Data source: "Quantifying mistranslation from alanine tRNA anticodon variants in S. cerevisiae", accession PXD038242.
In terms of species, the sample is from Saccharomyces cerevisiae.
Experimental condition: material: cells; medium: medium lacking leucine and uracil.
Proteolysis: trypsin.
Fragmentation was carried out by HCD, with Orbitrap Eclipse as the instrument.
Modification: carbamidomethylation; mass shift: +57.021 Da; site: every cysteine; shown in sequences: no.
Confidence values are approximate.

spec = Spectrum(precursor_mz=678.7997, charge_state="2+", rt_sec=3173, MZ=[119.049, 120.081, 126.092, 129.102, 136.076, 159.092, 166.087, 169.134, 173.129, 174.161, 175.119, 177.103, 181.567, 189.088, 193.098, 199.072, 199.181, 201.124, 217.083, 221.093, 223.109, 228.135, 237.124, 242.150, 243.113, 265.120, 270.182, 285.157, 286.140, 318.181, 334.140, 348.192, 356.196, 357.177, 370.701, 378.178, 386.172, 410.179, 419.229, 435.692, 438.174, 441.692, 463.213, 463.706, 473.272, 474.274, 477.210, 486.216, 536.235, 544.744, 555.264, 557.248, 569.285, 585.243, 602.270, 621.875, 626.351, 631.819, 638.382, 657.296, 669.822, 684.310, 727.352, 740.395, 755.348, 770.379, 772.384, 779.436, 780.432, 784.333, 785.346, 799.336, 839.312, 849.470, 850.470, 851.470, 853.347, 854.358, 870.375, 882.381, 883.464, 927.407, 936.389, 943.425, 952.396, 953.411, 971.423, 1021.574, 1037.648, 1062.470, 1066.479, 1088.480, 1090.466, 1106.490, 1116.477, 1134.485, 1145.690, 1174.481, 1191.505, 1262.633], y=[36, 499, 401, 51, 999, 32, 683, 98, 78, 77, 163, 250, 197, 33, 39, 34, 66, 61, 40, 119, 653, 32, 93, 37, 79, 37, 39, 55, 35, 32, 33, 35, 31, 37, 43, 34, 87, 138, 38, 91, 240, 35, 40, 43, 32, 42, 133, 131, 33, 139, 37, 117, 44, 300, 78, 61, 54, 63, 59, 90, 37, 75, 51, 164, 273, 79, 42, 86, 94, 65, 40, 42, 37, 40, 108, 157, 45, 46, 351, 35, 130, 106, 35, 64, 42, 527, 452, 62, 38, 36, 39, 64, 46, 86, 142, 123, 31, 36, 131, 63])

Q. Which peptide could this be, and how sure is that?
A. ADNHFK(ac)DTYGF [99%]

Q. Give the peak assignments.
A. {"imm(F)": 120.081, "imm(K(ac)-17)": 126.092, "imm(Y)": 136.076, "y1": 166.087, "internal DT-28": 189.088, "internal YG-28": 193.098, "internal DT-18": 199.072, "internal DT": 217.083, "internal YG": 221.093, "y2": 223.109, "internal TY-28": 237.124, "internal TY": 265.120, "internal K(ac)D": 286.140, "internal FK(ac)": 318.181, "b6^2+": 378.178, "y3": 386.172, "a4": 410.179, "b7^2+": 435.692, "b4": 438.174, "b8-18^2+": 477.210, "b8^2+": 486.216, "a5": 557.248, "internal NHFK(ac)": 569.285, "b5": 585.243, "a6": 727.352, "b6": 755.348, "b7-17": 853.347, "b7": 870.375, "a8": 943.425, "b8-18": 953.411, "b8": 971.423, "a9": 1106.490, "b9-18": 1116.477, "b9": 1134.485, "b10-17": 1174.481, "b10": 1191.505}

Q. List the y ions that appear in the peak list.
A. y1, y2 and y3.